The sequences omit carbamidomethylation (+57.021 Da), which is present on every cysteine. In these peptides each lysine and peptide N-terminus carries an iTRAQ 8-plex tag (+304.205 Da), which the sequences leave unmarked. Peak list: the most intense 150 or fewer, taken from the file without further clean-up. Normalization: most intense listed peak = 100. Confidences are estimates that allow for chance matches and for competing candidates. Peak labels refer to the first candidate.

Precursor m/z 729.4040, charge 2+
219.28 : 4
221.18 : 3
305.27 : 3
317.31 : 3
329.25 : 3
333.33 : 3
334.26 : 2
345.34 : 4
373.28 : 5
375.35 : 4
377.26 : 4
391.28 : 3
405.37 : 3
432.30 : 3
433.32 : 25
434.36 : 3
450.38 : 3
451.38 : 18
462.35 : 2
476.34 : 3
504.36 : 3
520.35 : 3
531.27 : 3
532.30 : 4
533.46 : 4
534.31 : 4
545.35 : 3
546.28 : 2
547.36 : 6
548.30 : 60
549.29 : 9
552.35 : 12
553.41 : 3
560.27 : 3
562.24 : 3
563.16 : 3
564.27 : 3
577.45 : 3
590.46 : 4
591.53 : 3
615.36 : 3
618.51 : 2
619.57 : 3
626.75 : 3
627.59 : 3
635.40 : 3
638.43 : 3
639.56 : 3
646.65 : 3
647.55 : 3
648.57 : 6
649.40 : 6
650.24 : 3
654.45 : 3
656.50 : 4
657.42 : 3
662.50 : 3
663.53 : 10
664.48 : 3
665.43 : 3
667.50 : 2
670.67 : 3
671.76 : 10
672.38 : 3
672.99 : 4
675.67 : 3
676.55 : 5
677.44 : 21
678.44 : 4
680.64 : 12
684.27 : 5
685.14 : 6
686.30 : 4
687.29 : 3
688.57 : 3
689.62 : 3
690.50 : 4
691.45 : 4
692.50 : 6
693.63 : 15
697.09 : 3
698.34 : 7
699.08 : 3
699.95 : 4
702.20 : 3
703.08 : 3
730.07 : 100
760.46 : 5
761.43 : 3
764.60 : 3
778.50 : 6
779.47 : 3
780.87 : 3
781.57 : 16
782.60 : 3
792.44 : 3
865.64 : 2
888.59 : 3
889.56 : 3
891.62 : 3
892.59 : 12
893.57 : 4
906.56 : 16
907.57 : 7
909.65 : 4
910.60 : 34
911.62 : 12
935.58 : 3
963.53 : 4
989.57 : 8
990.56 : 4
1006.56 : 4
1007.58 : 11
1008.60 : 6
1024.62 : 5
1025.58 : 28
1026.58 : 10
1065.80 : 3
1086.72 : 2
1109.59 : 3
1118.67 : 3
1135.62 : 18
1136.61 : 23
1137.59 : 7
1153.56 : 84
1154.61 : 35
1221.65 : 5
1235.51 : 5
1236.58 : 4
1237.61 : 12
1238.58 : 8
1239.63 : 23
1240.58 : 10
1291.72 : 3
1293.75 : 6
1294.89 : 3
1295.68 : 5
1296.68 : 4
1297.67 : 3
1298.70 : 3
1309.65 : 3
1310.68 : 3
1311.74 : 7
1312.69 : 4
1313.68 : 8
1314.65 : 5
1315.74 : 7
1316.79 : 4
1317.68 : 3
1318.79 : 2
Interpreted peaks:
y1 451.38
y2 552.35
y3 680.64
y4 781.57
y5 910.60
y6 1025.58
b1 433.32
b2 548.30
b3 677.44
b4 778.50
b5 906.56
b6 1007.58
y3-18 662.50
y3-17 663.53
y5-18 892.59
b2-17 531.27
b4-18 760.46
b5-18 888.59
b6-18 989.57
a1 405.37
a2 520.35
b2+i 549.29
y2+i 553.41
y3-17+i 664.48
b3+i 678.44
b4+i 779.47
y4+i 782.60
b5+i 907.57
y5+i 911.62
y6+i 1026.58
What it could be: {"QDETQTK": 0.99}
Modified residues: only the fixed ones; Error: -3.3 ppm; Bond coverage: 6 of 6; Protein match: Catenin alpha-1 (Ctnna1, Q5U302); Location: 891-897; Observed mass: 1456.793 Da

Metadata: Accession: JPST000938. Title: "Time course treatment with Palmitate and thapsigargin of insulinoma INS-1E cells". Sample organism: Rattus rattus. Experimental condition: material: INS-1E insulinoma cells; strain: INS-1E. Protein digestion was performed with trypsin. Mass spectrometer LTQ Orbitrap Velos, fragmentation CID. Low-resolution MS/MS; allow 0.5 m/z on fragment masses.